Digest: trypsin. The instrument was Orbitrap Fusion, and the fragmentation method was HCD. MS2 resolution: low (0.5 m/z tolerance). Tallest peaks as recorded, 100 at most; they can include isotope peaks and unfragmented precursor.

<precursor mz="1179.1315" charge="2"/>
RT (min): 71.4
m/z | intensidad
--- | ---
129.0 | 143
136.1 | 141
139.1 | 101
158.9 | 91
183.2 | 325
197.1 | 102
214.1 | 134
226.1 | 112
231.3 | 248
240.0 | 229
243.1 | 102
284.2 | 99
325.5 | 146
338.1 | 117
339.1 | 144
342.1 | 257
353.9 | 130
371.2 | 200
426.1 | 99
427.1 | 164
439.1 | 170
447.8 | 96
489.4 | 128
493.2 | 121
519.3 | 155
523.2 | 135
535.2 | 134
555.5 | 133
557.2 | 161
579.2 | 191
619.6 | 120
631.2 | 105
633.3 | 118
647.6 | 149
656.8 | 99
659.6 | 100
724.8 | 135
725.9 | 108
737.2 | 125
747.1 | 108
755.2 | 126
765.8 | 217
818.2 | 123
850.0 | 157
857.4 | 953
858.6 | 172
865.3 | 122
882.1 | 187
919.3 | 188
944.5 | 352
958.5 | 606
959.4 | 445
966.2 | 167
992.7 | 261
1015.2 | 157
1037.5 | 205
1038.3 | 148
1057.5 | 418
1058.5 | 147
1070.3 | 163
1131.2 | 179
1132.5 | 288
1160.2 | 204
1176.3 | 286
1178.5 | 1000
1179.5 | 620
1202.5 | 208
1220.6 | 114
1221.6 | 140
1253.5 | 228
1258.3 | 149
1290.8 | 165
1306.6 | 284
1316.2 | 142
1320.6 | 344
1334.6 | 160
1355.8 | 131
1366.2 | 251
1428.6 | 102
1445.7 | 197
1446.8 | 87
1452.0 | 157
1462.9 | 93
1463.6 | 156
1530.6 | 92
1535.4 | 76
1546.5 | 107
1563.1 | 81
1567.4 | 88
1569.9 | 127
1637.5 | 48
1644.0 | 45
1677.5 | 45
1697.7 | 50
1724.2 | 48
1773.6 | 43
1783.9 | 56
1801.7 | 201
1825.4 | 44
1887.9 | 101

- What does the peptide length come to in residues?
  Number of residues: 21.

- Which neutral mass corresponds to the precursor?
  The neutral mass is 2356.248 Da, from (m/z − 1.00728) × 2.

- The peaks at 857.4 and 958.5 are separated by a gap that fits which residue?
  The interval measures 101.1 and matches threonine (T), residue mass 101.0.

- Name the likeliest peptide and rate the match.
  * VNQQSPIQQNYVTPLQATISK: firm, 99%

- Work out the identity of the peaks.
  129.0 [y(1)-H2O] | 136.1 [immonium Y] | 197.1 [b(2)-NH3] | 214.1 [b(2)] | 342.1 [b(3)] | 519.3 [y(5)] | 557.2 [b(5)] | 857.4 [y(8)] | 944.5 [y(17) 2+] | 958.5 [y(9)] | 959.4 [y(9) M+1] | 1057.5 [y(10)] | 1058.5 [y(10) M+1] | 1202.5 [y(11)-H2O] | 1220.6 [y(11)] | 1334.6 [y(12)] | 1445.7 [y(13)-NH3] | 1446.8 [y(13)-NH3 M+1] | 1462.9 [y(13)] | 1783.9 [y(16)-NH3] | 1887.9 [y(17)]

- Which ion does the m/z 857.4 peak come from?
  For m/z 857.4, the assignment is y(8): the last 8 residues (PLQATISK), charge 1+.

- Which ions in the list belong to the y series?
  y5, y8, y9, y10, y11, y12, y13 and y17.

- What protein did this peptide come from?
  Ubinuclein-2 (ubn2.L, A0A974D4G4), residues 914 to 934.

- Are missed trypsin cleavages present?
  Missed sites: 0.